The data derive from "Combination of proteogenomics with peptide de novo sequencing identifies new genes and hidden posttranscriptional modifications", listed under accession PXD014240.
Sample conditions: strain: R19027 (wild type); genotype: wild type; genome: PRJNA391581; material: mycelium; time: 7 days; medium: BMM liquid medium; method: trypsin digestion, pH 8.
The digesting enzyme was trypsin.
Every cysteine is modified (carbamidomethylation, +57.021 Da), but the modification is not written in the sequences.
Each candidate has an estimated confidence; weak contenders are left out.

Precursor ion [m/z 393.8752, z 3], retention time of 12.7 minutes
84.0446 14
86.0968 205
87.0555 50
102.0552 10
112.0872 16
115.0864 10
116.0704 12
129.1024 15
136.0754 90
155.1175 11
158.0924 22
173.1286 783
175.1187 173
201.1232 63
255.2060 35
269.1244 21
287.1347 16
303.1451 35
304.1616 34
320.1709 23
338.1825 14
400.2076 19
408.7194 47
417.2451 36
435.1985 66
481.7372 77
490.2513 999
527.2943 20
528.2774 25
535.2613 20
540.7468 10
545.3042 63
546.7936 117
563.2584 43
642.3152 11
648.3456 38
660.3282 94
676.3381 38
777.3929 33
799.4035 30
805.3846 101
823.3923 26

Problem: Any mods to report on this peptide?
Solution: Negative.

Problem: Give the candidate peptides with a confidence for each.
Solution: SLYRDQIER [firm]

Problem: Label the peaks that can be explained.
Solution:
E-H2O immonium: 84.0446
L/I immonium: 86.0968
E immonium: 102.0552
R-NH3 immonium: 112.0872
Y immonium: 136.0754
y1-NH3: 158.0924
a2: 173.1286
y1: 175.1187
b2: 201.1232
y2-NH3: 287.1347
y2: 304.1616
internal-YR: 320.1709
y6-NH3²⁺: 400.2076
y6²⁺: 408.7194
y3: 417.2451
internal-YRD: 435.1985
y7-NH3²⁺: 481.7372
y7²⁺: 490.2513
y4-H2O: 527.2943
y4-NH3: 528.2774
y4: 545.3042
y8²⁺: 546.7936
internal-YRDQ: 563.2584
y5-H2O: 642.3152
y5: 660.3282
y6-NH3: 799.4035

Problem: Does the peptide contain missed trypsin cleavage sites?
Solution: Cleavage was missed after R4, for a total of 1.

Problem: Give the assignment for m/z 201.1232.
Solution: That peak, m/z 201.1232, is b2: the first 2 residues (SL), charge 1+.

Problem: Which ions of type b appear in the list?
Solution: b2.

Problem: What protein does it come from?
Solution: Uncharacterized protein (SMACR_06436, A0A8S8ZQA9), residues 107 to 115.